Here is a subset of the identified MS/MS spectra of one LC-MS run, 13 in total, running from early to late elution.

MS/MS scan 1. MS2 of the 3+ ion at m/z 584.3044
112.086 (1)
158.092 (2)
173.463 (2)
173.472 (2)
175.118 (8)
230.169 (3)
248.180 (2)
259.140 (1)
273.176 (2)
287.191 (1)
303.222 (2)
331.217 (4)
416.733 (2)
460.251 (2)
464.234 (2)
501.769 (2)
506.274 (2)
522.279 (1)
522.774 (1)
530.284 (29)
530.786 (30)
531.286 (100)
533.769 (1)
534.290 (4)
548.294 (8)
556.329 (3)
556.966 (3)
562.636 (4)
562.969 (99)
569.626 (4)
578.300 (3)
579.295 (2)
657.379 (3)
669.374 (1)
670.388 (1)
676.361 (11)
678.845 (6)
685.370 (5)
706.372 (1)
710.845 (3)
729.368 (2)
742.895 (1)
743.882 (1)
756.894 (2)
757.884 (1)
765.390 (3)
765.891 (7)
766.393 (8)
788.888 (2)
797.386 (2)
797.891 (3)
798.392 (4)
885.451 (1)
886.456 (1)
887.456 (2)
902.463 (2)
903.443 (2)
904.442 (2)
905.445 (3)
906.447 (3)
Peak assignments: 112.086: Imm-R-NH3, 158.092: y1-NH3, 175.118: y1, 230.169: intact tag, 259.140: y2-NH3, 303.222: a1, 331.217: b1, 416.733: y7++, 460.251: y8++, 501.769: y9-CH4SO++, 533.769: y9++, 556.329: b3, 562.969: precursor-CH4SO+++, 578.300: precursor-H2O+++, 657.379: a4, 676.361: y6, 678.845: b10-H2O++, 685.370: b4, 710.845: y12++, 729.368: b11-H2O++, 788.888: b12++, 902.463: y8-NH3
Best hit: (tmt)-TPQEM(ox)SRPTTTTR (high, 90%)
Elemental formula: C68[13C]4H124N21[15N]O26S

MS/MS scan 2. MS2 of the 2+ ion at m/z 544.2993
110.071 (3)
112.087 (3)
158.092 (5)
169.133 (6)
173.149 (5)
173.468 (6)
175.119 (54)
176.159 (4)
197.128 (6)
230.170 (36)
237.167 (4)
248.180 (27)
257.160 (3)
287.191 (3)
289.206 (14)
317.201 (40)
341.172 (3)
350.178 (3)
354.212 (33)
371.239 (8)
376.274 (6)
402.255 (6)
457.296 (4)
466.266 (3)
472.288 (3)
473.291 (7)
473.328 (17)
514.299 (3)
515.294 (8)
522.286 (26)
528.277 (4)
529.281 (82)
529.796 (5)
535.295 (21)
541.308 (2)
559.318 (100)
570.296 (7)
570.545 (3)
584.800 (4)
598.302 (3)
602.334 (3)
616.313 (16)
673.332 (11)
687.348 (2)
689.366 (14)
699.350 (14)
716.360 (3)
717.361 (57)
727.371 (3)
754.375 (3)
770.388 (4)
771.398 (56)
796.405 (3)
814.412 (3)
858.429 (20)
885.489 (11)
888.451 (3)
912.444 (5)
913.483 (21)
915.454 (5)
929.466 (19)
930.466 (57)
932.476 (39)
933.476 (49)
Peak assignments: 112.087: Imm-R-NH3, 158.092: y1-NH3, 169.133: internal PV-CO, 175.119: y1, 197.128: internal PV, 230.170: intact tag, 257.160: y2-NH3, 289.206: a1, 317.201: b1, 354.212: y3-NH3, 371.239: y3, 472.288: y4, 529.281: b3, 535.295: precursor-H2O++, 541.308: y5-H2O, 559.318: y5, 598.302: b4-H2O, 616.313: b4, 689.366: a5, 699.350: b5-H2O, 717.361: b5, 754.375: y7-NH3, 771.398: y7, 796.405: b6-H2O, 814.412: b6, 885.489: a7, 913.483: b7
Best hit: (tmt)-SPDSTPVR (very high, 99%)
Elemental formula: C43[13C]4H79N12[15N]O16

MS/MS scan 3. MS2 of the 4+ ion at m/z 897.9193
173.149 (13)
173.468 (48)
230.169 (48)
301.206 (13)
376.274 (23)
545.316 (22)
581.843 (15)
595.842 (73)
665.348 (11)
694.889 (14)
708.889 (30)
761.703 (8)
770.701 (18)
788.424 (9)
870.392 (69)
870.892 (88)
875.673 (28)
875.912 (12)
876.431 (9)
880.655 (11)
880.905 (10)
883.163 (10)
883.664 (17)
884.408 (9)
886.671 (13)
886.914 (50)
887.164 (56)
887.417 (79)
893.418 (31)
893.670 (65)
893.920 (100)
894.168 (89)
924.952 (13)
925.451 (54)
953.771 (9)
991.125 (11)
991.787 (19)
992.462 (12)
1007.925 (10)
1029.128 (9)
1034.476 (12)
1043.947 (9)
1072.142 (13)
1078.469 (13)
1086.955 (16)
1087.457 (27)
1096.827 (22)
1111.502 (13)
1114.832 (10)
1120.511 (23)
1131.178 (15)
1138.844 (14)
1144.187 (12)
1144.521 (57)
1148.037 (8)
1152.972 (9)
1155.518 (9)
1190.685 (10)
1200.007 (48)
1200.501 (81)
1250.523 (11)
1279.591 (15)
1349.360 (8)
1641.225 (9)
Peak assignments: 230.169: intact tag, 301.206: b1, 376.274: y1, 545.316: b6++, 595.842: b7++, 665.348: y3, 708.889: b9++, 770.701: b17+++, 870.392: y13++, 870.892: y13++ isotope, 893.418: precursor-H2O++++, 893.670: precursor-NH3++++, 893.920: precursor-NH3++++ isotope, 894.168: precursor-NH3++++ 2nd isotope, 925.451: b13++, 991.125: y22+++, 1007.925: y15++, 1086.955: y17++, 1087.457: y17++ isotope, 1096.827: y25+++, 1111.502: y7, 1190.685: b7, 1200.007: y19++, 1200.501: y19++ isotope, 1250.523: y20++, 1279.591: y9
Best hit: (tmt)-ASTENK(tmt)TPESAC(cam)DC(cam)GSRPANAC(cam)TC(cam)EK(tmt) (high, 90%)
Elemental formula: C134[13C]12H241N40[15N]3O53S4

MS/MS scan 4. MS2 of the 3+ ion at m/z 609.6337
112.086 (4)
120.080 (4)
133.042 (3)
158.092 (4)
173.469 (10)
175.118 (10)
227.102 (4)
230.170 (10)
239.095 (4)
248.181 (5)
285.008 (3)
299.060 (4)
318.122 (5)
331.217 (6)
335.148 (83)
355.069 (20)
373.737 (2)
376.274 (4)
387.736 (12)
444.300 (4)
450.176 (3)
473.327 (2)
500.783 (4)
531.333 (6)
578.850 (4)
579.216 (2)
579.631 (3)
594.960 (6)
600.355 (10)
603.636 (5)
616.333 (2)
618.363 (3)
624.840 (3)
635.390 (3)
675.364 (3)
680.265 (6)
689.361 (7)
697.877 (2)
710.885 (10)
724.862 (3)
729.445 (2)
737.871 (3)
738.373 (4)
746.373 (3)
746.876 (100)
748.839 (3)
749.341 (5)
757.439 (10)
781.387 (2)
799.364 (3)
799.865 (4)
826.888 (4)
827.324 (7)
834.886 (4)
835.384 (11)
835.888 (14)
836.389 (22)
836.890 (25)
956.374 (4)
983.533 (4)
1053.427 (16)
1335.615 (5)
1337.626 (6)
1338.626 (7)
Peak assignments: 112.086: Imm-R-NH3, 120.080: Imm-F, 133.042: Imm-C(cam), 158.092: y1-NH3, 175.118: y1, 227.102: internal PE, 230.170: intact tag, 318.122: y2-NH3, 331.217: b1, 335.148: y2, 387.736: b5++, 444.300: b2, 450.176: y3, 500.783: b7++, 531.333: b3, 579.216: y4, 600.355: b4-H2O, 616.333: b9-NH3++, 618.363: b4, 624.840: b9++, 680.265: y5, 689.361: b10++, 737.871: b11-H2O++, 738.373: b11-H2O++ isotope, 746.876: b11++, 748.839: y12++, 749.341: y12++ isotope, 757.439: b5-NH3, 826.888: b12++, 956.374: y7, 983.533: b7-NH3, 1053.427: y8
Best hit: (tmt)-TISSRPEFTEDC(cam)R (very high, 99%)
Elemental formula: C73[13C]4H124N21[15N]O27S

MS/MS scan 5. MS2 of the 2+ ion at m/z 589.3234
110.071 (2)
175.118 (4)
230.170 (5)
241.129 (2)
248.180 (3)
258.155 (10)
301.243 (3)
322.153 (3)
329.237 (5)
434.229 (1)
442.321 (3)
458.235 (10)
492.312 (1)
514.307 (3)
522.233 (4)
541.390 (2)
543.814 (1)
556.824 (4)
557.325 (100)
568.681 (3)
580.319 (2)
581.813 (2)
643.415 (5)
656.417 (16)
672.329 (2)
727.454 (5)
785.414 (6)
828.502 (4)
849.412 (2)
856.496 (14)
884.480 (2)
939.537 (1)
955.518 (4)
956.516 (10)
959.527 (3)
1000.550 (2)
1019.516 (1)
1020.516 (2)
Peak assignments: 175.118: y1, 230.170: intact tag, 258.155: y2-CH4SO, 301.243: a1, 322.153: y2, 329.237: b1, 442.321: b2, 458.235: y4-CH4SO, 522.233: y4, 541.390: b3, 557.325: precursor-CH4SO++, 580.319: precursor-H2O++, 656.417: b4, 672.329: y6-CH4SO, 727.454: b5, 785.414: y7-CH4SO, 828.502: a6, 849.412: y7, 856.496: b6, 939.537: b7-CH4SO
Best hit: (tmt)-VLVDAEM(ox)R (very high, 99%)
Elemental formula: C47[13C]4H89N12[15N]O16S

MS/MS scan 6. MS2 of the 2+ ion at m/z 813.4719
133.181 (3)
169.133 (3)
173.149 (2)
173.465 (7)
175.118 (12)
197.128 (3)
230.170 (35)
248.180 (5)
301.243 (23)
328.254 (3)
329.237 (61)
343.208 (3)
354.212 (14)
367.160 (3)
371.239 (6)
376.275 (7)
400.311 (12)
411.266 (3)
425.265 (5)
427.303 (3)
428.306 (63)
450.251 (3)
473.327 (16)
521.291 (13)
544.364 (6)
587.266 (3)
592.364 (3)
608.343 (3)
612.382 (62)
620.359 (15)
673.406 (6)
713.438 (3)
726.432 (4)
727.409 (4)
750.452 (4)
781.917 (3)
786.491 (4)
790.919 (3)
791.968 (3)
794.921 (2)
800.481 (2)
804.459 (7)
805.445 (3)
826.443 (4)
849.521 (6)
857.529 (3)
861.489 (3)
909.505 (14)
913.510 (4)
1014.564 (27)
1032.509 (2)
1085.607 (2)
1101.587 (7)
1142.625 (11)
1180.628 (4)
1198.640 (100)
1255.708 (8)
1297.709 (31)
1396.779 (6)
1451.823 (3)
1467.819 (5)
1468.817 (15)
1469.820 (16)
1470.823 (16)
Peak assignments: 169.133: internal VP-CO, 175.118: y1, 197.128: internal VP, 230.170: intact tag, 301.243: a1, 329.237: b1, 354.212: y3-NH3, 371.239: y3, 400.311: a2, 428.306: b2, 587.266: internal PSTSVD, 713.438: b5, 727.409: y7, 913.510: y9, 1014.564: b8, 1085.607: b9, 1101.587: y11, 1142.625: b10, 1180.628: y12-H2O, 1198.640: y12, 1255.708: b11, 1297.709: y13, 1451.823: b13
Best hit: (tmt)-VVPSTSVDAGLPVR (very high, 99%)
Elemental formula: C69[13C]4H125N18[15N]O22

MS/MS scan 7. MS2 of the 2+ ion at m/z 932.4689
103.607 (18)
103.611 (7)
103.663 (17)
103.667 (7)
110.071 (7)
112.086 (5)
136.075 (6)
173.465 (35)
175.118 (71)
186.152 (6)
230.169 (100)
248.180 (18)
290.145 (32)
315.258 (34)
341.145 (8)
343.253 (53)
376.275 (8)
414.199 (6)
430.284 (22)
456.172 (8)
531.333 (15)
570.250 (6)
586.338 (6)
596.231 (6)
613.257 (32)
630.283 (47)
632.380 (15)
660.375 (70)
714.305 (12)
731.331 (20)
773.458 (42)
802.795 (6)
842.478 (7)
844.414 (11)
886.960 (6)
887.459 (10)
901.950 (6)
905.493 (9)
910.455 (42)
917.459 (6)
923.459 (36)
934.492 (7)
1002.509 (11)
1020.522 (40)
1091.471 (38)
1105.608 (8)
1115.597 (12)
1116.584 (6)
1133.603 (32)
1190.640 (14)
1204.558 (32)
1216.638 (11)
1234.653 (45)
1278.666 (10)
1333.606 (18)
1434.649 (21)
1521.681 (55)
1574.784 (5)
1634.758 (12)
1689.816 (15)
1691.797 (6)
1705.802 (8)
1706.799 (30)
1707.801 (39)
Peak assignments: 112.086: Imm-R-NH3, 175.118: y1, 230.169: intact tag, 290.145: y2, 315.258: a1, 341.145: internal PNE, 343.253: b1, 414.199: y7-NH3++, 430.284: b2, 456.172: internal PNED, 531.333: b3, 613.257: y5-NH3, 630.283: y5, 632.380: a4, 660.375: b4, 714.305: y6-NH3, 731.331: y6, 773.458: b5, 844.414: y7, 923.459: precursor-H2O++, 1002.509: b7-H2O, 1020.522: b7, 1091.471: y9, 1105.608: a8, 1115.597: b8-H2O, 1133.603: b8, 1204.558: y10, 1216.638: b9-H2O, 1234.653: b9, 1333.606: y11, 1434.649: y12, 1521.681: y13, 1574.784: b12, 1689.816: b13
Best hit: (tmt)-LSTEIC(cam)SITPNEDR (very high, 99%)
Elemental formula: C74[13C]4H131N20[15N]O29S

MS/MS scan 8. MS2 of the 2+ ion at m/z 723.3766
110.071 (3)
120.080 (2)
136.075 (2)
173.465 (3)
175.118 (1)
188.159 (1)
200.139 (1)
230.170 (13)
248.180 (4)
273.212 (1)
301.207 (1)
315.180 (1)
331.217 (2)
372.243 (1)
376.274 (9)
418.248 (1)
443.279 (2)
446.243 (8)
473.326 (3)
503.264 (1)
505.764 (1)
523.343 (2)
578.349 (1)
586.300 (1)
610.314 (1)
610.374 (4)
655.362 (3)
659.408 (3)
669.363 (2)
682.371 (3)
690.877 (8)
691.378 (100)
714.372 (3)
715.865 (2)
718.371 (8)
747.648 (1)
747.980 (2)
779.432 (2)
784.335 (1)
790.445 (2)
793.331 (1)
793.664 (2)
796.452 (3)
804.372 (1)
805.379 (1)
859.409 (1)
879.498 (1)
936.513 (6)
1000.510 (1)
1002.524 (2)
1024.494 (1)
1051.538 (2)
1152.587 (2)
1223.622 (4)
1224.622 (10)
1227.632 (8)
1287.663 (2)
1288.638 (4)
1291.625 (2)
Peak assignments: 120.080: Imm-F, 230.170: intact tag, 331.217: b1, 376.274: y1, 418.248: a2, 446.243: b2, 503.264: b3, 523.343: y2, 586.300: b4-CH4SO, 610.374: y3, 691.378: precursor-CH4SO++, 714.372: precursor-H2O++, 779.432: y4-NH3, 796.452: y4, 859.409: b6-CH4SO, 936.513: y6-CH4SO, 1000.510: y6, 1051.538: y7-CH4SO
Best hit: (tmt)-TDGM(ox)WSFK(tmt) (high, 90%)
Elemental formula: C60[13C]8H102N12[15N]2O18S

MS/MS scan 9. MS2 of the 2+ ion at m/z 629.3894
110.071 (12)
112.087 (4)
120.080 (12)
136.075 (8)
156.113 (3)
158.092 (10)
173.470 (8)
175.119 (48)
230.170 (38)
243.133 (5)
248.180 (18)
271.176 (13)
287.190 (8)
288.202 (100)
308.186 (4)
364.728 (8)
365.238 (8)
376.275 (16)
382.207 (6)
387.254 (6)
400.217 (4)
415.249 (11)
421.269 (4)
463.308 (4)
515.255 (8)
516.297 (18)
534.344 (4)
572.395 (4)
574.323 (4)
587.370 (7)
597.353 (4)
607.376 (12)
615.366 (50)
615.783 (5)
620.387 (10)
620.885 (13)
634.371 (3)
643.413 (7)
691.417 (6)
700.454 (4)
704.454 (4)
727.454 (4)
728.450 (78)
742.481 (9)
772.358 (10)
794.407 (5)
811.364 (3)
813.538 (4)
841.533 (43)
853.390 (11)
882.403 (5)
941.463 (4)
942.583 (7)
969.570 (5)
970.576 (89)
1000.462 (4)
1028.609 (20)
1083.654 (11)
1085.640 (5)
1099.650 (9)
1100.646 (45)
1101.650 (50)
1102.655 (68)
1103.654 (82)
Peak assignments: 112.087: Imm-R-NH3, 158.092: y1-NH3, 175.119: y1, 230.170: intact tag, 243.133: internal IE, 271.176: y2-NH3, 287.190: b1, 288.202: y2, 387.254: a2, 400.217: y3-NH3, 415.249: b2, 516.297: b3, 587.370: a4, 597.353: b4-H2O, 615.366: b4, 620.387: precursor-H2O++, 620.885: precursor-H2O++ isotope, 643.413: y5, 700.454: a5, 728.450: b5, 742.481: y6, 813.538: a6, 841.533: b6, 942.583: a7, 970.576: b7, 1083.654: b8
Best hit: (tmt)-GQTVLIELR (very high, 99%)
Elemental formula: C53[13C]4H101N14[15N]O16

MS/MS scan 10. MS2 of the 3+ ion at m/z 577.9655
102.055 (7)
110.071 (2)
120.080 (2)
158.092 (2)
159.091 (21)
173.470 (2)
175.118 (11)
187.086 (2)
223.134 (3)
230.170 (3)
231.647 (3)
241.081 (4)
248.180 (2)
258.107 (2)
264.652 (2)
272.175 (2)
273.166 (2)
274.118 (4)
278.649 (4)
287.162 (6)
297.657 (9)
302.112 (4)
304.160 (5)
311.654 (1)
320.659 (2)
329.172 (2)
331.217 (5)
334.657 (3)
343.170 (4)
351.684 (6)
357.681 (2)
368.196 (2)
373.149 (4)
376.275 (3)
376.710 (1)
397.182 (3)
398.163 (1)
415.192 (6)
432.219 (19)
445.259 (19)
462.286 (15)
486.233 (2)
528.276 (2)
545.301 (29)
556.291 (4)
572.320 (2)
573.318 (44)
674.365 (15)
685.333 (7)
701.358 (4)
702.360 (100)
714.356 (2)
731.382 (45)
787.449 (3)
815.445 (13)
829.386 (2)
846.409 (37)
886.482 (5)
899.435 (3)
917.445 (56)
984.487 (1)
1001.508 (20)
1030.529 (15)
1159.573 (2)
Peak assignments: 102.055: Imm-E, 158.092: y1-NH3, 159.091: Imm-W, 175.118: y1, 230.170: intact tag, 258.107: internal QE, 274.118: internal DW-CO, 302.112: internal DW, 304.160: y2, 331.217: b1, 357.681: y5-NH3++, 373.149: internal ADW, 415.192: y3-NH3, 432.219: y3, 445.259: b2, 486.233: internal IADW, 528.276: y4-NH3, 545.301: y4, 556.291: b3-NH3, 573.318: b3, 674.365: a4, 685.333: b4-NH3, 702.360: b4, 714.356: y5-NH3, 731.382: y5, 787.449: a5, 815.445: b5, 829.386: y6-NH3, 846.409: y6, 886.482: b6, 899.435: y7-H2O, 917.445: y7, 984.487: b7-NH3, 1001.508: b7, 1030.529: y8, 1159.573: y9
Best hit: (tmt)-TNQEIADWLQER (very high, 99%)
Elemental formula: C72[13C]4H119N20[15N]O25

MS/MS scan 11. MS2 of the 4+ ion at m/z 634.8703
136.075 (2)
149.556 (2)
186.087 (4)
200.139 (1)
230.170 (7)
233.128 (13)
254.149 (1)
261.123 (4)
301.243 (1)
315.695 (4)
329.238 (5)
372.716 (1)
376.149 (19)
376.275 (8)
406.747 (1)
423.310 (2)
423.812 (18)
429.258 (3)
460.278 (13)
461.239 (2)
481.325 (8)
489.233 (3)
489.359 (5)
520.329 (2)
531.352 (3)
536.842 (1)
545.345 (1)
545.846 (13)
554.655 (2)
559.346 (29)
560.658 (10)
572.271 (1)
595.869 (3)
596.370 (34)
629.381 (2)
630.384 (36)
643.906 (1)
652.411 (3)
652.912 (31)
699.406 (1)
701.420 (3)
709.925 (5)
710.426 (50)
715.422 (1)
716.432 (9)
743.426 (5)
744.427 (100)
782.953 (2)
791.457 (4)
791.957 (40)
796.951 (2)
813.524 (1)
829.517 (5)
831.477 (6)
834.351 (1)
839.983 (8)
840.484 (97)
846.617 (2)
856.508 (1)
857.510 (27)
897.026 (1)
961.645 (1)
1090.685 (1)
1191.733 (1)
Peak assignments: 136.075: Imm-Y, 186.087: internal AN, 230.170: intact tag, 233.128: internal PY-CO, 261.123: internal PY, 301.243: a1, 329.238: b1, 376.149: internal PYD, 376.275: y1, 423.812: y3++, 460.278: b2, 481.325: y4++, 489.233: internal LPYD, 489.359: y2, 531.352: a3, 536.842: y5-H2O++, 545.846: y5++, 559.346: b3, 560.658: y10+++, 596.370: y6++, 630.384: b4, 643.906: y7-H2O++, 652.912: y7++, 701.420: y8-H2O++, 710.426: y8++, 715.422: internal EDK(tmt)L, 716.432: a5, 744.427: b5, 782.953: y9-H2O++, 791.957: y9++, 829.517: a6, 831.477: y10-H2O++, 840.484: y10++, 846.617: y3, 857.510: b6, 897.026: y11++, 961.645: y4, 1090.685: y5, 1191.733: y6
Best hit: (tmt)-VMVANLPYDLTEDK(tmt)LK(tmt) (very high, 99%)
Elemental formula: C107[13C]12H197N22[15N]3O32S

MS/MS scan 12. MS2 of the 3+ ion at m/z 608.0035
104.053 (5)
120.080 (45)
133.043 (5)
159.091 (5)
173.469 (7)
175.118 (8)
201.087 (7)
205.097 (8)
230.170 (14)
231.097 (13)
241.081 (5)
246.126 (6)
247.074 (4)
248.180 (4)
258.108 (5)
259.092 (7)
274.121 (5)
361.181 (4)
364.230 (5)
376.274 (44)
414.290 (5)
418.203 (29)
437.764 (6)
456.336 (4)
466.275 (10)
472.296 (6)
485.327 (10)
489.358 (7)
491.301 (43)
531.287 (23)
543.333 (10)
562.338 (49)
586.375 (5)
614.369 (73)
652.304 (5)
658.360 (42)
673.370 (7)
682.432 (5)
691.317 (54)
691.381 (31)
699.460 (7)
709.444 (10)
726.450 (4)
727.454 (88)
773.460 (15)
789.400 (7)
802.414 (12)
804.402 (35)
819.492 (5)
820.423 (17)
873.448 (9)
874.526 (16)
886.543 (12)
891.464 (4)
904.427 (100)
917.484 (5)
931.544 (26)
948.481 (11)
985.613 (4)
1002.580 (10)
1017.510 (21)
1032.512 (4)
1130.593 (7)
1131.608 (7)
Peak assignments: 120.080: Imm-F, 201.087: internal AE, 205.097: internal FG, 230.170: intact tag, 231.097: internal EE-CO, 241.081: internal EE-H2O, 258.108: internal GAE, 259.092: internal EE, 376.274: y1, 414.290: b2, 485.327: b3, 491.301: y2, 562.338: y3, 586.375: a4, 614.369: b4, 673.370: y4-H2O, 691.381: y4, 699.460: a5, 709.444: b5-H2O, 727.454: b5, 802.414: y5-H2O, 820.423: y5, 873.448: y6-H2O, 874.526: b6, 891.464: y6, 931.544: b7, 948.481: y7, 1002.580: b8
Best hit: (tmt)-ALAEIFGAEEADK(tmt) (very high, 99%)
Elemental formula: C76[13C]8H134N16[15N]2O26
Further peaks fit a co-eluting peptide: (tmt)-ELADMDILC(cam)IGGER/3 at m/z 607.64, with 175.118: y1, 361.181: y3, 418.203: y4, 472.296: b2, 531.287: y5, 543.333: b3, 658.360: b4, 691.317: y6, 789.400: b5, 804.402: y7, 904.427: b6, 917.484: y8, 1017.510: b7, 1032.512: y9, 1130.593: b8

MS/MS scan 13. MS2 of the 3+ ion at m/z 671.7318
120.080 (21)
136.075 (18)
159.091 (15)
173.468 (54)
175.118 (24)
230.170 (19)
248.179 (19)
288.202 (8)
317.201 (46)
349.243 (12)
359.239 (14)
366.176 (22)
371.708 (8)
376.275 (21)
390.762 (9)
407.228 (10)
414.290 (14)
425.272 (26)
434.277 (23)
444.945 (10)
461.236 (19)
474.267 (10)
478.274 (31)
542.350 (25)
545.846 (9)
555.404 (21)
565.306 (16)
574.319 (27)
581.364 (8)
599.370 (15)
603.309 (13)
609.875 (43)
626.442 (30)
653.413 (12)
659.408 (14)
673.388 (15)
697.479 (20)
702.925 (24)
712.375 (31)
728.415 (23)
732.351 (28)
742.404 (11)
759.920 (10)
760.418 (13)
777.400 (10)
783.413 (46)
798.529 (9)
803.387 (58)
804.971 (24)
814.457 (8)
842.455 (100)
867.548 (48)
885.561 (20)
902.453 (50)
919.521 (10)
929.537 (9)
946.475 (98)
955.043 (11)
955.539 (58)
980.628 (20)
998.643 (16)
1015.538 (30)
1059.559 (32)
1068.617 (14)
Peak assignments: 175.118: y1, 230.170: intact tag, 288.202: y2, 359.239: y3, 474.267: y4, 555.404: b3, 603.309: y5, 626.442: b4, 697.479: b5, 732.351: y6, 798.529: b6, 803.387: y7, 867.548: b7-H2O, 885.561: b7, 902.453: y8, 980.628: b8-H2O, 998.643: b8, 1015.538: y9
Best hit: (tmt)-LLVAATSLLVAEEDALR (very high, 99%)
Elemental formula: C87[13C]4H158N21[15N]O28
Further peaks fit a co-eluting peptide: (tmt)-AIQGENIIYAFSGFVR/3 at m/z 672.04, with 414.290: b2, 478.274: y4, 542.350: b3, 565.306: y5, 599.370: b4, 712.375: y6, 728.415: b5, 783.413: y7, 842.455: b6, 946.475: y8, 955.539: b7, 1059.559: y9, 1068.617: b8

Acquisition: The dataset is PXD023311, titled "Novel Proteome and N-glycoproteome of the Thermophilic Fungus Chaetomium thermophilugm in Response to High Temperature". Sample organism: Thermochaetoides thermophila. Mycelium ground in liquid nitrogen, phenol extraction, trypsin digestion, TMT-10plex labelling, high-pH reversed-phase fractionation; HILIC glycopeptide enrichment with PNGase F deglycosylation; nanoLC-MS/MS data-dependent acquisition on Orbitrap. Conditions of this sample: strain: CGMCC 3.17990; material: mycelium; medium: CCM medium; time: 3 days growth; temperature: 30, 50 and 55 °C mixed in one TMT set; fraction: 10. Cleavage enzyme: trypsin. MS instrument: Q Exactive Plus | fragmentation: HCD.